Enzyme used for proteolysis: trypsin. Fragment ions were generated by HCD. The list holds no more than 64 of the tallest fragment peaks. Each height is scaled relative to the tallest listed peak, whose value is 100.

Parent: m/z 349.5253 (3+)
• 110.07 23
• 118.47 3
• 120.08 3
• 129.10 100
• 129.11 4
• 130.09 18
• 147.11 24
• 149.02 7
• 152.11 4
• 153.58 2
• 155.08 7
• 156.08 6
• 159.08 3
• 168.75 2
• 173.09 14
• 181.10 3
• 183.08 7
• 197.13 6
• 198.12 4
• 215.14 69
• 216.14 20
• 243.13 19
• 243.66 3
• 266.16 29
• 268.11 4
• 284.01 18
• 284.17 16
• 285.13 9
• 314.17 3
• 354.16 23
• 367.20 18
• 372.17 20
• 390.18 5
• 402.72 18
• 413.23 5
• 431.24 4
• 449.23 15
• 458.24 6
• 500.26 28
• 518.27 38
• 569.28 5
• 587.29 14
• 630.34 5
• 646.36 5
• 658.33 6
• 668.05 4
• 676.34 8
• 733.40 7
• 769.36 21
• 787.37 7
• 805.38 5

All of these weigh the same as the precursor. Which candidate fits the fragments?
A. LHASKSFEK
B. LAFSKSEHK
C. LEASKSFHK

(C)
Matched fragment ions of the b and y series: 1 for A, 2 for B and 10 for C.

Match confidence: 99%
Fragment annotation: y1 (147.11), y2 (284.17), y3 (431.24), y4 (518.27), y5 (646.36), y6 (733.40), y6++ (367.20), y7++ (402.72), b2 (243.13), b3 (314.17), y1-H2O (129.10), y1-NH3 (130.09), y2-H2O (266.16), y3-H2O (413.23), y4-H2O (500.26), y8-H2O++ (458.24), a2 (215.14), internal AS (159.08), internal SK-H2O (198.12), internal SK (216.14), internal FH (285.13), internal SFH-H2O (354.16), internal SFH (372.17), Imm-H (110.07), Imm-F (120.08)